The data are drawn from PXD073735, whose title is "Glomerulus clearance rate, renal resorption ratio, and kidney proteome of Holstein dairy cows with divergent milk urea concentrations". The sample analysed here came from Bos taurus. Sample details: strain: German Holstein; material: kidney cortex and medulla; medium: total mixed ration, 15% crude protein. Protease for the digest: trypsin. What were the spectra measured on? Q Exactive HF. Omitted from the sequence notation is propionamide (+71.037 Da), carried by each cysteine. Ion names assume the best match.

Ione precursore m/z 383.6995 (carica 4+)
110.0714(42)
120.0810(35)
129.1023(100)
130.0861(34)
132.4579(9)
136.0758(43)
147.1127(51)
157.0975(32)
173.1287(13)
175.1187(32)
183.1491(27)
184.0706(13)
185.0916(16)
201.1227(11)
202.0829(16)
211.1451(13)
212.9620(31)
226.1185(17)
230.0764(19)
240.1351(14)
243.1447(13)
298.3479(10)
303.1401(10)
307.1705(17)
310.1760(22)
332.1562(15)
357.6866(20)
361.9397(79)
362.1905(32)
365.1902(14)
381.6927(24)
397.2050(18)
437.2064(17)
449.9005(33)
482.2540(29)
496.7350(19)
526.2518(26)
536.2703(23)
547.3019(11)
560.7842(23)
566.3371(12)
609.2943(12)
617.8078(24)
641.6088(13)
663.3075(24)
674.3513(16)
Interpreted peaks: 147.1127 [y1]; 310.1760 [y2]; 397.2050 [y3]; 526.2518 [y4]; 663.3075 [y5]; 332.1562 [y5^2]; 381.6927 [y6^2]; 496.7350 [y8^2]; 560.7842 [y9^2]; 617.8078 [y10^2]; 674.3513 [y11^2]; 449.9005 [y11^3]; 482.2540 [y12^3]; 361.9397 [y12^4]; 185.0916 [b2]; 129.1023 [y1-18]; 130.0861 [y1-17]; 437.2064 [y7-18^2]; 609.2943 [y10-17^2]; 157.0975 [a2]; 183.1491 [int(PL-28)]; 211.1451 [int(PL)]; 243.1447 [int(NK)]; 110.0714 [immonium H]; 136.0758 [immonium Y]; 362.1905 [y12^4 13C]
Suggested sequence: SPLNKTEVHESYK - near certain, 99%
Elemental formula: C67H106N18O23 | Cleavages seen: 11 of 12 | Protein: Peroxisomal acyl-coenzyme A oxidase 1 (ACOX1, Q3SZP5) | Residues: 639-651